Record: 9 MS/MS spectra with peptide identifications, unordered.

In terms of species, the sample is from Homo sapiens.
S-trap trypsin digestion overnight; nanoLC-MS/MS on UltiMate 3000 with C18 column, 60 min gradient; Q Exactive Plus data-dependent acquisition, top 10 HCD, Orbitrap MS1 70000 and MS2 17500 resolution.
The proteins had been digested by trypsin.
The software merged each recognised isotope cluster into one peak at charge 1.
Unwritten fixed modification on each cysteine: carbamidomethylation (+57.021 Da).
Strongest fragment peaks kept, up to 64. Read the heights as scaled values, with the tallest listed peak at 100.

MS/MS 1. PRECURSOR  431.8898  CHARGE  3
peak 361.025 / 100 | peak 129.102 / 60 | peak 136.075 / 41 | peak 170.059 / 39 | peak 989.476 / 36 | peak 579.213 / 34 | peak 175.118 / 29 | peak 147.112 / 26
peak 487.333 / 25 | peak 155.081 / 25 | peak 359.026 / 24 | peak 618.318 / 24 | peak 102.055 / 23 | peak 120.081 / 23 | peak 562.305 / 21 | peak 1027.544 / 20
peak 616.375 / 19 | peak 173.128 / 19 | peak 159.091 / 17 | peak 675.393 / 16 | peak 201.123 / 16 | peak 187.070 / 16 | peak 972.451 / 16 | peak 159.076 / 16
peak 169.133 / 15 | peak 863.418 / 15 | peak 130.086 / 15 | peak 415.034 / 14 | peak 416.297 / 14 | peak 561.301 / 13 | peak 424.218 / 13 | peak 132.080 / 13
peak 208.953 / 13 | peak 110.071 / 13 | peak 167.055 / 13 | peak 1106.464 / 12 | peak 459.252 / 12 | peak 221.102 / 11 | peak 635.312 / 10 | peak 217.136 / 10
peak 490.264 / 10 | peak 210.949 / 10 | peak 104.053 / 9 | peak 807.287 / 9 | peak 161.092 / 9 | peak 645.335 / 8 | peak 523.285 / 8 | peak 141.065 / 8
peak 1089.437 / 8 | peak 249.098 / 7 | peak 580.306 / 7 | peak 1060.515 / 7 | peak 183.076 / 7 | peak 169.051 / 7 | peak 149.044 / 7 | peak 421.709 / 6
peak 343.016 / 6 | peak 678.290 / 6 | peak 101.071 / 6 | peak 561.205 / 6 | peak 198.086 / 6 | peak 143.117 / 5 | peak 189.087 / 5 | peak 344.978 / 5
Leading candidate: [Gln->pyro-Glu]-QHQSDVEALKR, probability 99%
Marked peaks: 101.071: Imm-Q; 102.055: Imm-E; 110.071: Imm-H; 175.118: y1; 221.102: a2; 249.098: b2; 416.297: y3; 459.252: y8^2+; 487.333: y4; 523.285: y9^2+; 561.205: b5-H2O; 579.213: b5; 616.375: y5; 1027.544: y9-H2O

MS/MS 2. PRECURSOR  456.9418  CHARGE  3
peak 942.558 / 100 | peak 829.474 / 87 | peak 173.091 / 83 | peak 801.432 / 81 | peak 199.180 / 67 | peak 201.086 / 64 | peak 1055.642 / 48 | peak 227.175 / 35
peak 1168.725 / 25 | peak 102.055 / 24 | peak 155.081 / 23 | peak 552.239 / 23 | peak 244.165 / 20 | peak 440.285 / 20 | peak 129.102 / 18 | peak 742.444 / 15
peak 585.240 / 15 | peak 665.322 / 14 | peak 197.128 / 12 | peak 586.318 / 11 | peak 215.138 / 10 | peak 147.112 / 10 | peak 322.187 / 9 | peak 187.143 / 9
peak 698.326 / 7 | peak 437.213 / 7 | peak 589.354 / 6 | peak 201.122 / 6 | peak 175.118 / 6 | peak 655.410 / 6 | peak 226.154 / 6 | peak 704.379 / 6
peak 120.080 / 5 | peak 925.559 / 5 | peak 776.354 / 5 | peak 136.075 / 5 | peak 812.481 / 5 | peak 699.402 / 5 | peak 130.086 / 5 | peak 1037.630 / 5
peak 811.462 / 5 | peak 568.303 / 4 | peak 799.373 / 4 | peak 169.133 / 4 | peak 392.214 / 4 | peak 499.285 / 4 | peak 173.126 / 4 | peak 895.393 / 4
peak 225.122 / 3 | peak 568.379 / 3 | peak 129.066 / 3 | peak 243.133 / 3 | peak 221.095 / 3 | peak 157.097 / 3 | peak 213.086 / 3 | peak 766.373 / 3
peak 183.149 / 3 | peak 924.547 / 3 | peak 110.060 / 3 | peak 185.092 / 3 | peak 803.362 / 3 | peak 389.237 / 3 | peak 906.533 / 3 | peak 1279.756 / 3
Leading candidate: AEILLSSSKPVPK, probability 99%
Marked peaks: 102.055: Imm-E; 129.102: y1-H2O; 130.086: y1-NH3; 147.112: y1; 169.133: internal PV-CO; 173.091: a2; 173.126: internal LS-CO; 197.128: internal PV; 199.180: internal IL-CO; 201.086: b2; 201.122: internal LS; 215.138: internal EI-CO; 225.122: internal EI-H2O; 226.154: y2-H2O; 227.175: internal IL; 243.133: internal EI; 244.165: y2; 440.285: y4; 568.379: y5; 655.410: y6; 742.444: y7; 801.432: b8; 811.462: y8-H2O; 829.474: y8; 924.547: y9-H2O; 942.558: y9; 1037.630: y10-H2O; 1055.642: y10; 1168.725: y11; 1279.756: y12-H2O

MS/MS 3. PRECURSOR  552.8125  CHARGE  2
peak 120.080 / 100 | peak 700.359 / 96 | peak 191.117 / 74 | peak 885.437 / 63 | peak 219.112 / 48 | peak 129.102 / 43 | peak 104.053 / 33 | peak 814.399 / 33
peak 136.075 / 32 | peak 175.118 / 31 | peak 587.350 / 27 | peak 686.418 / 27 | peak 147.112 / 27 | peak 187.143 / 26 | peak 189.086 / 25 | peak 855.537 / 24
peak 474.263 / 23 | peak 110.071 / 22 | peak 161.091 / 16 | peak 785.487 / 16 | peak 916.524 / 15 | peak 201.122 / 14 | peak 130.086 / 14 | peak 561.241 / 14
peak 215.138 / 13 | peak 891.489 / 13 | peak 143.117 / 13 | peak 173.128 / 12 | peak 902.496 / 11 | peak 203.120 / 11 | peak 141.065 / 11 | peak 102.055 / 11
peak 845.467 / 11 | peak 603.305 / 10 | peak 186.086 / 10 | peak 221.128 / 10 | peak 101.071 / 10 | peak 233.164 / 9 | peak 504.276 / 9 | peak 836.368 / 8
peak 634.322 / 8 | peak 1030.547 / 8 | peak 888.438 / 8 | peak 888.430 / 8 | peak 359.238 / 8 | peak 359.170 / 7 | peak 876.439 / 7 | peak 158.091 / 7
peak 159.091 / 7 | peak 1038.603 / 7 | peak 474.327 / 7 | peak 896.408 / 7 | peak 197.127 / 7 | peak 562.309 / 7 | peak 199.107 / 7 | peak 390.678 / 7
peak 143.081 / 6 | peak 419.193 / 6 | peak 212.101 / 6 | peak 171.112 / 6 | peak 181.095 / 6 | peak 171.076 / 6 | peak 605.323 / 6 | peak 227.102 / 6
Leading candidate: TSMVVLNVNK, probability 90%
Marked peaks: 104.053: Imm-M; 129.102: y1-H2O; 130.086: y1-NH3; 147.112: y1; 161.091: a2; 171.076: b2-H2O; 189.086: b2; 419.193: b4; 474.263: y4; 587.350: y5; 686.418: y6; 785.487: y7; 916.524: y8

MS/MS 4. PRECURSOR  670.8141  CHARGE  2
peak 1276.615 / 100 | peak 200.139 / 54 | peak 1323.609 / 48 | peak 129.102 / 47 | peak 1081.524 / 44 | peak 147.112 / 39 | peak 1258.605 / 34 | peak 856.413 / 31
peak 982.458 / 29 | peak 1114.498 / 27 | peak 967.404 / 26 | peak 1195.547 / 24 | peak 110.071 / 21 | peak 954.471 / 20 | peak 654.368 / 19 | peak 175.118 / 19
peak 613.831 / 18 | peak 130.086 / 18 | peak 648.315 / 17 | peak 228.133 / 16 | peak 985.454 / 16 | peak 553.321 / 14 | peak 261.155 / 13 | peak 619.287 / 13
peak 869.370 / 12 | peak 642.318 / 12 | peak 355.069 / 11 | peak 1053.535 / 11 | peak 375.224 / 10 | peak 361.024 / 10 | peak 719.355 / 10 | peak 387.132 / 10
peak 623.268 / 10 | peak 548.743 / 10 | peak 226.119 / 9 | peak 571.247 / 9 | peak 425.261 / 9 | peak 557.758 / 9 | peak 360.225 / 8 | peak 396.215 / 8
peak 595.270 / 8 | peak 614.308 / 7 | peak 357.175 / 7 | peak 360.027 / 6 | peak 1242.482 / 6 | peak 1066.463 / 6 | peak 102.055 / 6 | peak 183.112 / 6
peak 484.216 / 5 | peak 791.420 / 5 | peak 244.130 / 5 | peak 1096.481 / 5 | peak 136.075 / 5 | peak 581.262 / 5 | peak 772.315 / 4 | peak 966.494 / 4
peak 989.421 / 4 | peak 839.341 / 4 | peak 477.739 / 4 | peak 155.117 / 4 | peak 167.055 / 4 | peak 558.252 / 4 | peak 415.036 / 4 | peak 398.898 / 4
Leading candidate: [Gln->pyro-Glu]-QGAM[Oxidation]YHTQHLR, probability 90%
Marked peaks: 110.071: Imm-H; 136.075: Imm-Y; 175.118: y1; 387.132: b4; 396.215: y6^2+; 425.261: y3; 553.321: y4; 654.368: y5; 791.420: y6; 989.421: b9-CH4SO

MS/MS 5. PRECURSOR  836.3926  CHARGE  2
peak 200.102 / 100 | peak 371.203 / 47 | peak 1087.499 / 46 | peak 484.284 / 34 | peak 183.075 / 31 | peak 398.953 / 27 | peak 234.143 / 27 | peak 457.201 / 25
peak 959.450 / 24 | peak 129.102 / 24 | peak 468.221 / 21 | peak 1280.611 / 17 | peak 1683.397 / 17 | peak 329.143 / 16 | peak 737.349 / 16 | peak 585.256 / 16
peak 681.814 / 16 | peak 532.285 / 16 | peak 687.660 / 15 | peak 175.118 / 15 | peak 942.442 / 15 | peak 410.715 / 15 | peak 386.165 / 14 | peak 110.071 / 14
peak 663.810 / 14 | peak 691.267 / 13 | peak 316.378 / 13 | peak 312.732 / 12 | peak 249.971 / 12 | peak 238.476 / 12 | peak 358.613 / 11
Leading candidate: AQEQQQQM[Oxidation]AELHSK, probability 99%
Marked peaks: 110.071: Imm-H; 129.102: y1-H2O; 183.075: b2-NH3; 200.102: b2; 234.143: y2; 329.143: b3; 371.203: y3; 386.165: internal QEQ; 457.201: b4; 484.284: y4; 585.256: b5; 663.810: y11-NH3^2+; 959.450: y8

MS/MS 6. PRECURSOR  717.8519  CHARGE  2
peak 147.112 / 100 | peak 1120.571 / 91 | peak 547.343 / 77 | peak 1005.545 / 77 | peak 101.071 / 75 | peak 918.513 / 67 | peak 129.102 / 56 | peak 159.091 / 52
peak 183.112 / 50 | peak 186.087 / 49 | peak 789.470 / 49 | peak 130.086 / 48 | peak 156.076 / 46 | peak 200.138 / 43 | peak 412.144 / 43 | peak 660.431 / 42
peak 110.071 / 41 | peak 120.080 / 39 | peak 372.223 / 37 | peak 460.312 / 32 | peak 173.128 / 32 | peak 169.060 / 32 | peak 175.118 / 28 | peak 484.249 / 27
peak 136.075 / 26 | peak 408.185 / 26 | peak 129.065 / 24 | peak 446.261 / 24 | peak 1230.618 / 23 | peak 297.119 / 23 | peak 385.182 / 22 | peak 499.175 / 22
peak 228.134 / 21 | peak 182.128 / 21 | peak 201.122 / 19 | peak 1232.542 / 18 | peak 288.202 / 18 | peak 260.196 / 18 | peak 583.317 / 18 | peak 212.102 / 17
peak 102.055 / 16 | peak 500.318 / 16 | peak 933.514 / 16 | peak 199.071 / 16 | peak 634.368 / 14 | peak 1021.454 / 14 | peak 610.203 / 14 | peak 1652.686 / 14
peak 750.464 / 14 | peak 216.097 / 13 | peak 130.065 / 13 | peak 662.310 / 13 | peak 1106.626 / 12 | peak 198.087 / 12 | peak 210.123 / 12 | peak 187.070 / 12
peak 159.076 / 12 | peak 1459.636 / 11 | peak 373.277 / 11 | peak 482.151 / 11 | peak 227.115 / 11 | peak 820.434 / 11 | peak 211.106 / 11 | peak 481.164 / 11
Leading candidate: EGQDSEELSSLIK, probability 99%
Marked peaks: 101.071: Imm-Q; 102.055: a1; 129.102: y1-H2O; 130.086: y1-NH3; 147.112: y1; 159.076: a2; 169.060: b2-H2O; 173.128: internal LS-CO; 183.112: internal LS-H2O; 186.087: internal GQ; 187.070: b2; 201.122: internal LS; 260.196: y2; 297.119: b3-H2O; 373.277: y3; 412.144: b4-H2O; 460.312: y4; 499.175: b5-H2O; 547.343: y5; 660.431: y6; 789.470: y7; 918.513: y8; 1005.545: y9; 1120.571: y10; 1230.618: y11-H2O

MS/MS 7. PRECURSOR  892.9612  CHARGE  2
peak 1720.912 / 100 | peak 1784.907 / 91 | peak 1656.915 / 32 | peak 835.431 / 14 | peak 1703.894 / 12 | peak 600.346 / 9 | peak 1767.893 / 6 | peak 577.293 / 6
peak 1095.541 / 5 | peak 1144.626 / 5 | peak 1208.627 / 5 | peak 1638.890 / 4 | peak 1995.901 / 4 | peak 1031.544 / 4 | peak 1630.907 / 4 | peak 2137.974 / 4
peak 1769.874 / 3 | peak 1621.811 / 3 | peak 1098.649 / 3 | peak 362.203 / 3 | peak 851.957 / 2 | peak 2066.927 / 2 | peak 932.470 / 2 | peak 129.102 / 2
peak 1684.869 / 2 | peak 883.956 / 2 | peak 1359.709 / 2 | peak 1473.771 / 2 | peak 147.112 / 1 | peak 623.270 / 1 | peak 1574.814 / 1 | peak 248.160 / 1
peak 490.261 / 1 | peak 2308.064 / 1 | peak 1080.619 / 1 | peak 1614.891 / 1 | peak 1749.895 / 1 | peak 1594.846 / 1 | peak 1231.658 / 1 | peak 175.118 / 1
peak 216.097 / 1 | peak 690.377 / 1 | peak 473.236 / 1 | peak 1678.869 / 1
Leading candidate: [Acetyl]-M[Oxidation]M[Oxidation]GHRPVLVLSQNTK, probability 90%
Marked peaks: 129.102: y1-H2O; 147.112: y1; 248.160: y2; 362.203: y3; 473.236: y4-NH3; 490.261: y4; 577.293: y5; 623.270: b5-CH4SO; 690.377: y6; 883.956: parent-H2O^2+; 932.470: b8-CH4SO; 1031.544: b9-CH4SO; 1095.541: b9; 1098.649: y10; 1144.626: b10-CH4SO; 1208.627: b10; 1231.658: b11-CH4SO; 1359.709: b12-CH4SO; 1574.814: b14-CH4SO; 1784.907: parent

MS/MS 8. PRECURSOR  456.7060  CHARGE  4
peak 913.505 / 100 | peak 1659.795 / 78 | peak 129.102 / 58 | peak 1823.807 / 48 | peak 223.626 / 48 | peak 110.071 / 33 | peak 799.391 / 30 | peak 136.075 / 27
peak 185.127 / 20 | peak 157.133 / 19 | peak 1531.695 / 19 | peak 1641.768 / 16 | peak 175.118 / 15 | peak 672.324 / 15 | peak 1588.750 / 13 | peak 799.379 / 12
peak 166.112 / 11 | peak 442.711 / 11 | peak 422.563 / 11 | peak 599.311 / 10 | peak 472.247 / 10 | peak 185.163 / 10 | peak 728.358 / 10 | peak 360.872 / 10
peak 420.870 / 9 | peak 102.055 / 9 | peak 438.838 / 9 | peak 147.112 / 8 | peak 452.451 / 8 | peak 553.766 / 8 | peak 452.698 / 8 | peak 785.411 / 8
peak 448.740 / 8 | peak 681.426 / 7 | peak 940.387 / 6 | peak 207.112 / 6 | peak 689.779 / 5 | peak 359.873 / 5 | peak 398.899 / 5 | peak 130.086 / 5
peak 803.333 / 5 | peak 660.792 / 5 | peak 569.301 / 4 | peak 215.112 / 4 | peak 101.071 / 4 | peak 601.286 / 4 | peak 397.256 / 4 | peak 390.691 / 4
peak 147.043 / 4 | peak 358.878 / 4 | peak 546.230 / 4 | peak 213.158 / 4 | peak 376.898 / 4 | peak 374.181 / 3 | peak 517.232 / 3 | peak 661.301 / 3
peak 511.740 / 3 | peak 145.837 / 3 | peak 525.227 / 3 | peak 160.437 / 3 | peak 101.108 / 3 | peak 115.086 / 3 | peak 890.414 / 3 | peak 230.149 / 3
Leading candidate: RMEEEQHHWDDRR, probability 99%
Marked peaks: 101.071: Imm-Q; 102.055: Imm-E; 110.071: Imm-H; 166.112: y2^2+; 175.118: y1; 215.112: y3-NH3^2+; 223.626: y3^2+; 374.181: y5^2+; 442.711: y6^2+; 452.451: parent-NH3^4+; 452.698: parent-NH3^4+ 13C; 546.230: b4; 689.779: b10^2+; 803.333: b6; 940.387: b7

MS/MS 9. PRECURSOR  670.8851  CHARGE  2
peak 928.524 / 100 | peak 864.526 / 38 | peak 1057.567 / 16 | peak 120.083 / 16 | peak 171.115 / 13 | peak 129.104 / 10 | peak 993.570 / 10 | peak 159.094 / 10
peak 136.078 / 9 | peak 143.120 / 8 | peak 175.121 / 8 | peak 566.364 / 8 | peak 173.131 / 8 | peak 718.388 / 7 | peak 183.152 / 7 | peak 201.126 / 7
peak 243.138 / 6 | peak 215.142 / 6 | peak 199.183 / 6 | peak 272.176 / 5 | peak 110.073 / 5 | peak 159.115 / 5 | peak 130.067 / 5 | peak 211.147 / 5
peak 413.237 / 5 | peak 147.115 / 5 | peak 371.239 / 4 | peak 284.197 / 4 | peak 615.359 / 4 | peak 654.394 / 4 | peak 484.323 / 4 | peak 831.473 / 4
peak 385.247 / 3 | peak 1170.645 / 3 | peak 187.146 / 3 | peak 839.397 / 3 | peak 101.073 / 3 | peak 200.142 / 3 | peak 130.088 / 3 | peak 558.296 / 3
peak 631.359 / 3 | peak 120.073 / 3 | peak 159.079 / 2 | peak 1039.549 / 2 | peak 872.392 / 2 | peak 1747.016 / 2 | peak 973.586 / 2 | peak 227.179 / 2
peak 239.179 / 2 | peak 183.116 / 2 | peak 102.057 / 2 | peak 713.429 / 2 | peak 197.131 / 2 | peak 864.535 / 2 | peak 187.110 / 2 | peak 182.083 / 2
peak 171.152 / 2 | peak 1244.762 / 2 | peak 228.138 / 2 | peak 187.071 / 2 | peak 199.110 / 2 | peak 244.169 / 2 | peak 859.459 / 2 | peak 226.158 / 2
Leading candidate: GLIEPISM[Oxidation]IVPR, probability 99%
Marked peaks: 143.120: a2; 171.115: b2; 175.121: y1; 284.197: b3; 371.239: y3; 413.237: b4; 484.323: y4; 558.296: internal PISM[Oxidation]I; 631.359: y5; 654.394: y6-CH4SO; 718.388: y6; 831.473: y7; 864.526: y8-CH4SO; 928.524: y8; 993.570: y9-CH4SO; 1039.549: y9-H2O; 1057.567: y9; 1170.645: y10